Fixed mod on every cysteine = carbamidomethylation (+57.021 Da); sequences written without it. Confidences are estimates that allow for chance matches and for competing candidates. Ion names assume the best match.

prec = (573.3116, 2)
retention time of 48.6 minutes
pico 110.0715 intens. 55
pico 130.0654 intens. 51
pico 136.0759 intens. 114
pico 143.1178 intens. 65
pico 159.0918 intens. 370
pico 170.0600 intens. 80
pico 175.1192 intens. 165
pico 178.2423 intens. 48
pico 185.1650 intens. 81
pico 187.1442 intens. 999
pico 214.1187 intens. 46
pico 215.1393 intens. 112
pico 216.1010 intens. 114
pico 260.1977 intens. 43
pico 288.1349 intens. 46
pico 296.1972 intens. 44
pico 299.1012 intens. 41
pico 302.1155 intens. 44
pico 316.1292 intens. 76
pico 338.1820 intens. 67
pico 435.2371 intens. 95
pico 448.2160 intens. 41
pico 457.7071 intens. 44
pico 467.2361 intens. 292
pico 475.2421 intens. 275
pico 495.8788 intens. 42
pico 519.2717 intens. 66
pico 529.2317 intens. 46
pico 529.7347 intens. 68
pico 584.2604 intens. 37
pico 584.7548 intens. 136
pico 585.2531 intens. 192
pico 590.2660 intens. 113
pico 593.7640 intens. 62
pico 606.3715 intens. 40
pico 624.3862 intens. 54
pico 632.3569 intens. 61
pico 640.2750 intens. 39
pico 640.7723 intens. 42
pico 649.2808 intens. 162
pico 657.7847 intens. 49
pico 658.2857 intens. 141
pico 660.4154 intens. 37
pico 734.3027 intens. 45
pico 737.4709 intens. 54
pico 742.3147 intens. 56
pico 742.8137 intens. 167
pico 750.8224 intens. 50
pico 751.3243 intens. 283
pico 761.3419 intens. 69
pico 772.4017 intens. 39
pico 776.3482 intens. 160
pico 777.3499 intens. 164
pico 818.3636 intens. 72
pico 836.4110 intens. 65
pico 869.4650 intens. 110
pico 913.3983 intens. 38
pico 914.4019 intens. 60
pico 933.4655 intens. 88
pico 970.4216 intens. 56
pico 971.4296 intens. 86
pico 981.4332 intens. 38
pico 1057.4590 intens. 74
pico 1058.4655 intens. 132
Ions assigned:
175.1192 → y1
519.2717 → y5
632.3569 → y6
836.4110 → y8
933.4655 → y9
467.2361 → y9^2+
869.4650 → y9-CH4SO
435.2371 → y9-CH4SO^2+
185.1650 → a2
Interpretation: IVPGM[Oxidation]LMAAAR, probable, 90%
Monoisotopic mass: 1144.6097 Da
Error: -0.9 ppm
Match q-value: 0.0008
Observed mass: 1144.609 Da
Residues the ladder does not order: I1-V2, G4-M5, M7-A10
Probable second peptide in the scan: TLWEQSGHWDHYR [z=3] - b2 215.1393, y2 338.1820, y3 475.2421, y4 590.2660, y5 776.3482, y8 1057.4590

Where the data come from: organism=Moorella thermoacetica ATCC 39073. Proteins were proteolysed with trypsin. Instrument: Orbitrap Fusion Lumos (fragmentation by HCD).